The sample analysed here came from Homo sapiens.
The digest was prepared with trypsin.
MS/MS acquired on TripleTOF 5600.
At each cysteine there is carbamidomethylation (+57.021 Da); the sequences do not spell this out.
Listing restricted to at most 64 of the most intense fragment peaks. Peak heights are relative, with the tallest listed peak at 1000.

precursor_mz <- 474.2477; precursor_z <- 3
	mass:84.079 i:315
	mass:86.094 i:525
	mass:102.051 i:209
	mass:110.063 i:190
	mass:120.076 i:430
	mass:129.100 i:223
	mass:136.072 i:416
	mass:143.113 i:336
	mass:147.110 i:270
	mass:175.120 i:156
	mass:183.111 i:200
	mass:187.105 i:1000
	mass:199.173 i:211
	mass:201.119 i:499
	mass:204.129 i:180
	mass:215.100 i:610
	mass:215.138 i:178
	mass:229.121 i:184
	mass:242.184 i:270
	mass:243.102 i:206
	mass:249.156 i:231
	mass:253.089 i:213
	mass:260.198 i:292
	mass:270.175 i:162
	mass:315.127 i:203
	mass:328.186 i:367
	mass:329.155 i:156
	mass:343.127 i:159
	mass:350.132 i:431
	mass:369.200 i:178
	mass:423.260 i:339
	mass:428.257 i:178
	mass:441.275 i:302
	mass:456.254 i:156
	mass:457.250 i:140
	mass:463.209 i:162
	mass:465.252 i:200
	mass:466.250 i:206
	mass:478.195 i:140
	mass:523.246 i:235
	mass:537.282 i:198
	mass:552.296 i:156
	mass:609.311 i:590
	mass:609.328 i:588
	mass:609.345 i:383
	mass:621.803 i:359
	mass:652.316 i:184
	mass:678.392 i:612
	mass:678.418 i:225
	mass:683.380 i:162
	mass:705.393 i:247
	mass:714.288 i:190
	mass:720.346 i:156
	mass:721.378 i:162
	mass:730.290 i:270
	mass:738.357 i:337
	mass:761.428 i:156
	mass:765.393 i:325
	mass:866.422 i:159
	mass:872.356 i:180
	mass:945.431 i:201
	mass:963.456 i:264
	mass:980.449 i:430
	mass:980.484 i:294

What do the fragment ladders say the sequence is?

Precursor neutral mass is 1419.721 Da (m/z 474.2477, charge state 3+).

Here is the y series, read from the C-terminus and starting from water plus a proton (19.018):
y2 260.198: +241.180 = perhaps K + L/I (order unknown)
y3 423.260: +163.062 = Y
y4 552.296: +129.036 = E
y5 609.328: +57.032 = G
y6 738.357: +129.029 = E
y7 866.422: +128.065 = Q
y8 980.484: +114.062 = N
MH+ exceeds the last y ion by 440.24, corresponding to an open gap

Start at 1.007 (a proton) and follow the b series from the N-terminus:
b2 215.100: +214.093 = perhaps D + V (order unknown)
b3 328.186: +113.086 = L/I
b4 441.275: +113.089 = L/I
b6 683.380: +242.105 = perhaps N + Q (order unknown)

Reading, N- to C-terminus: <214.093>LLNQEGEY<241.180> (unresolved stretches are given as masses). L is written for L/I.

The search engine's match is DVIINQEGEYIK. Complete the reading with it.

214.093 Da is DV, whose residues add up to 214.095.
241.180 Da is IK, whose residues add up to 241.179.
The peptide's calculated mass is 1419.725 Da.

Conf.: confident, 99%
Fragment ions:
84.079 → K-17 immonium
86.094 → L/I immonium
187.105 → a2
215.100 → b2
260.198 → y2
328.186 → b3
350.132 → int GEY
423.260 → y3
441.275 → b4
552.296 → y4
609.328 → y5
683.380 → b6
720.346 → y6-18
738.357 → y6
866.422 → y7
963.456 → y8-17
980.484 → y8